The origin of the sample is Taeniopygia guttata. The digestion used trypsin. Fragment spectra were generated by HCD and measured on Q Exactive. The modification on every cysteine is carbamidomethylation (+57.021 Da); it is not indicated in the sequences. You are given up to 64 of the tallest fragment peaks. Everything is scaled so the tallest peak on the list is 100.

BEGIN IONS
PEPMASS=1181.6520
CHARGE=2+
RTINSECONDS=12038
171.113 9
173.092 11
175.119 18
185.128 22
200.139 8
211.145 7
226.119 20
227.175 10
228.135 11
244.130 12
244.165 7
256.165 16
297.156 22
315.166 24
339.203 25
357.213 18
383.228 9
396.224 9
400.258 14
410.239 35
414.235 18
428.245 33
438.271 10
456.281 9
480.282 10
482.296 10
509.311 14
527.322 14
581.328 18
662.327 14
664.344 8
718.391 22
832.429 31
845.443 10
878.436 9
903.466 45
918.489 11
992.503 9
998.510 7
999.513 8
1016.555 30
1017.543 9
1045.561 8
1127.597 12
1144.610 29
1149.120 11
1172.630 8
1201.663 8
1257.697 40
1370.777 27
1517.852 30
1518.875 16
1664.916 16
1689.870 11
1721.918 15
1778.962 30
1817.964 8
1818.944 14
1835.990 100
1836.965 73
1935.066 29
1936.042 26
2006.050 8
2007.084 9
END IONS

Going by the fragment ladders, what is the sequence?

In neutral form, the 2+ precursor at m/z 1181.6520 has a mass of 2361.289 Da.

y series read C-terminus first; origin at water plus a proton (19.018):
y 480.282: +461.264 = residues left unassigned
y 581.328: +101.046 = T
y 718.391: +137.063 = H
y 832.429: +114.038 = N
y 903.466: +71.037 = A
y 1016.555: +113.089 = L/I
y 1144.610: +128.055 = Q
y 1257.697: +113.087 = L/I
y 1370.777: +113.080 = L/I
y 1517.852: +147.075 = F
y 1664.916: +147.064 = F
y 1721.918: +57.002 = G
y 2006.050: +284.132 = perhaps F + H (order unknown)
From the final y ion to the whole peptide (MH+): 356.25 = residues left unassigned

We read the b series from the N-terminus, starting from a proton (1.007):
b2 185.128: +184.121 = perhaps A + L/I (order unknown)
b3 256.165: +71.037 = A
b4 357.213: +101.048 = T
b5 428.245: +71.032 = A
b6 527.322: +99.077 = V
b 845.443: +318.121 = residues left unassigned
b 992.503: +147.060 = F

From b 527.322, y 1721.918 and the neutral mass: 114.06 = residues left unassigned

Partial sequence: <gap 184.121>ATAV<gap 114.06>GFFLLQLANHT<gap 461.264>. Mass does not tell L from I, so L stands for either.

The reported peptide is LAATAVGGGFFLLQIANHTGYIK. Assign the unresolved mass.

LA accounts for the 184.121 gap (calc. 184.121).
GG accounts for the 114.06 gap (calc. 114.043).
GYIK accounts for the 461.264 gap (calc. 461.264).
The peptide's calculated mass is 2361.285 Da.

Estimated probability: 0.99
Assignments: int(AV) = 171.11, int(AT) = 173.09, b2 = 185.13, int(AAT-H2O) = 226.12, int(LL) = 227.18, int(AVG) = 228.14, int(AAT) = 244.13, b3 = 256.17, int(AATA) = 315.17, b4-H2O = 339.20, b4 = 357.21, a5 = 400.26, b5-H2O = 410.24, b5 = 428.25, y4 = 480.28, b6-H2O = 509.31, b6 = 527.32, y5 = 581.33, y6 = 718.39, y7 = 832.43, b10 = 845.44, y8 = 903.47, y17++ = 918.49, b11 = 992.50, y9-NH3 = 999.51, y9 = 1016.56, y20-NH3++ = 1045.56, y10-NH3 = 1127.60, y10 = 1144.61, precursor-H2O++ = 1172.63, y11 = 1257.70, y12 = 1370.78, y13 = 1517.85, y14 = 1664.92, y15 = 1721.92, y16 = 1778.96, y17-H2O = 1817.96, y17-NH3 = 1818.94, y17 = 1835.99, y18 = 1935.07, y19 = 2006.05